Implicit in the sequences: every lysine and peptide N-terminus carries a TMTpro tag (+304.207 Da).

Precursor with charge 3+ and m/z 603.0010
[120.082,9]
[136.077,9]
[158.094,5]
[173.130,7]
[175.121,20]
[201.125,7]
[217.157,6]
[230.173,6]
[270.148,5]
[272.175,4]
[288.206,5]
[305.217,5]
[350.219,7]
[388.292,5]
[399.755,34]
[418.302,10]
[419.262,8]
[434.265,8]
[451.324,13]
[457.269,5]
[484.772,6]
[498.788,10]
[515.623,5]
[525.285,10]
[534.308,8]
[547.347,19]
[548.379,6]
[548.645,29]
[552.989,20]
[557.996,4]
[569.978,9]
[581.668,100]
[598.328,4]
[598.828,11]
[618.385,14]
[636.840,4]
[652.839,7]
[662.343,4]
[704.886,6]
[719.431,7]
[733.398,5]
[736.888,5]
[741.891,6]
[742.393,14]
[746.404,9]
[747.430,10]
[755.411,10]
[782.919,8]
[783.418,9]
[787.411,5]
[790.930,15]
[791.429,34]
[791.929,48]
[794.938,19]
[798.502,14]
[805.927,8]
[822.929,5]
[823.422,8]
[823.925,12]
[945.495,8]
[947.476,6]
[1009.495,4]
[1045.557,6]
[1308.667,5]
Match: LEAEM[Oxidation]DRRPATVV 99%
Elemental formula: C70[13C]7H132N20[15N]2O25S; Theoretical neutral mass: 1805.9630 Da; Error: +10.0 ppm; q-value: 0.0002; Protein: 1-phosphatidylinositol 4,5-bisphosphate phosphodiesterase (Plcb4, Q91UZ1); Residues: 1163-1175; Precursor neutral mass: 1805.981 Da; Residues whose order the peaks leave open: R7-T11
Annotation: y2 = 217.157, intact tag = 305.217, y7++ = 399.755, b1 = 418.302, y8++ = 457.269, b2 = 547.347, precursor-CH4SO+++ = 581.668, b3 = 618.385, b8-NH3++ = 652.839, a4 = 719.431, b10-NH3++ = 736.888, b4 = 747.430, b11-NH3++ = 787.411, y7 = 798.502, b6-CH4SO = 945.495, b6 = 1009.495

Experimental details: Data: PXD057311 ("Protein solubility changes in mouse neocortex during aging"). Sample: Mus musculus. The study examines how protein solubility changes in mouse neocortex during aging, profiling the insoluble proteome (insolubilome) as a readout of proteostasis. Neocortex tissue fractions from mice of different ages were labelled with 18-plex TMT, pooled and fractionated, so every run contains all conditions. Sample conditions: run type: fraction series; material: neocortex; fraction: basic pH fraction 42. Cleavage enzyme: trypsin. Instrument: Orbitrap Exploris 480 (fragmentation by HCD).